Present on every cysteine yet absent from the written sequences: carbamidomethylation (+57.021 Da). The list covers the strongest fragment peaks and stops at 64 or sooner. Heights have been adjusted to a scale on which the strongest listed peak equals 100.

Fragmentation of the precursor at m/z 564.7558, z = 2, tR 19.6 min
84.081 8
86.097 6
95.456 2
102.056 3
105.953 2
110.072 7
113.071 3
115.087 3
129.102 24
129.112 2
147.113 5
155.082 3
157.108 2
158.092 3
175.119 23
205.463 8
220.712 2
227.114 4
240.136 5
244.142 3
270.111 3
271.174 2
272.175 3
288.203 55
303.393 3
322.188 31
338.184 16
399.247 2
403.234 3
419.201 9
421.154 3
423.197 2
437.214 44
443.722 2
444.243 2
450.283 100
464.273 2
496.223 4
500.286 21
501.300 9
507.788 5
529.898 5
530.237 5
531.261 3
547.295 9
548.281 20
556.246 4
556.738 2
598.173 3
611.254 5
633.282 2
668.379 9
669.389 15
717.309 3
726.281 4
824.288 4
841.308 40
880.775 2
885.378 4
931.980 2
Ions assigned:
288.20 → y2
841.31 → b7
175.12 → y1
110.07 → immonium H
86.10 → immonium L/I
611.25 → b5
726.28 → b6
496.22 → b4
556.25 → precursor-17(2+)
885.38 → y7
824.29 → b7-17
227.11 → b2-17
158.09 → y1-17
244.14 → b2
403.23 → y3
421.15 → b7(2+)
633.28 → y5
157.11 → y1-18
271.17 → y2-17
129.11 → immonium R
Rank 1: SRHDDDDIR
Probability: 99%
Not ruled out: -
Molecular formula: C43H69N17O19
Precursor error: +1.3 ppm
Matched intensity: 31%
Bonds covered: 6 of 8
Taxon: Homo sapiens
Observed mass: 1127.497 Da
Order taken from the database: S1-R2, H3-D4

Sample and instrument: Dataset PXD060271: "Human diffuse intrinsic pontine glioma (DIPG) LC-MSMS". Sampled organism(s): Homo sapiens. Sample details: material: cells; extract: anti-Flag immunoprecipitation. enzyme=trypsin. The peptide ions were fragmented by HCD; the mass spectrometer was Q Exactive HF.